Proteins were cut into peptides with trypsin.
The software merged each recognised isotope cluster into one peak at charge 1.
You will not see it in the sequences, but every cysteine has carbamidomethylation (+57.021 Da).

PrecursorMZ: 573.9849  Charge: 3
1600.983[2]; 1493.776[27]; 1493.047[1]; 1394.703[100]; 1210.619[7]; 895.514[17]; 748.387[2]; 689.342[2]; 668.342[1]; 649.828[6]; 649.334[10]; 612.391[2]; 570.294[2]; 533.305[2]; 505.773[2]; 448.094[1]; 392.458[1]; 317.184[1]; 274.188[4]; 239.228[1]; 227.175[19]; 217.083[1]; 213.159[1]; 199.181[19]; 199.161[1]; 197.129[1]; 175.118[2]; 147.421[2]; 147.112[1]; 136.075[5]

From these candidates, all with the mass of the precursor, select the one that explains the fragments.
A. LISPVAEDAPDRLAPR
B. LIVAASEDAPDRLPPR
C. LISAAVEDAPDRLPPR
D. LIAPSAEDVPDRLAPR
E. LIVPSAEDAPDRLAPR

E, peptide LIVPSAEDAPDRLAPR. Matched fragment ions of the b and y series: 8 for A, 4 for B, 4 for C, 4 for D and 10 for E.

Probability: 99%
Annotation: 175.118 y1, 197.129 VP internal, 199.181 a2, 213.159 IV internal, 227.175 b2, 505.773 y9²⁺, 570.294 y10²⁺, 612.391 y5, 649.334 y12²⁺, 689.342 y13-NH3²⁺, 895.514 y8, 1210.619 y11, 1394.703 y13, 1493.776 y14